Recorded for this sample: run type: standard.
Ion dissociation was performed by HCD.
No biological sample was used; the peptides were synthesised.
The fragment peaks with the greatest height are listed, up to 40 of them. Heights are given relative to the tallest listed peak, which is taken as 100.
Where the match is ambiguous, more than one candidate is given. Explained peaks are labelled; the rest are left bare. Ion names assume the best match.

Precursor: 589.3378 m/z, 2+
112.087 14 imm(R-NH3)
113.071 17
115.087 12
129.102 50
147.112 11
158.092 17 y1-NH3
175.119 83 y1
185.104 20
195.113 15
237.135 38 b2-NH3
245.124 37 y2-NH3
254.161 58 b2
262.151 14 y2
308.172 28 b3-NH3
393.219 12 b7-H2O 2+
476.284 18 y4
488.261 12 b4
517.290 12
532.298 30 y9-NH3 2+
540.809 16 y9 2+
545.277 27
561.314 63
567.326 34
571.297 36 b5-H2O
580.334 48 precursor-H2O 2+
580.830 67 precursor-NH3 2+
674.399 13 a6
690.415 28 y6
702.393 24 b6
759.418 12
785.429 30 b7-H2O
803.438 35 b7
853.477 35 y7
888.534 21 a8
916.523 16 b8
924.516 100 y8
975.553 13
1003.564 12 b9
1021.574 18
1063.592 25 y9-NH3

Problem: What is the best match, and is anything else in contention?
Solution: PRAYTITISR (0.99)

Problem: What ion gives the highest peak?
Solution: Peak at m/z 924.516, assigned y8: the last 8 residues (AYTITISR), charge 1+.

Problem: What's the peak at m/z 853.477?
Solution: The m/z 853.477 peak is y7, meaning the last 7 residues (YTITISR), charge 1+.

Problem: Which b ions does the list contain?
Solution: b2, b4, b6, b7, b8 and b9.

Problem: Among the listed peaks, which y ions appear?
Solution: y1, y2, y4, y6, y7, y8 and y9.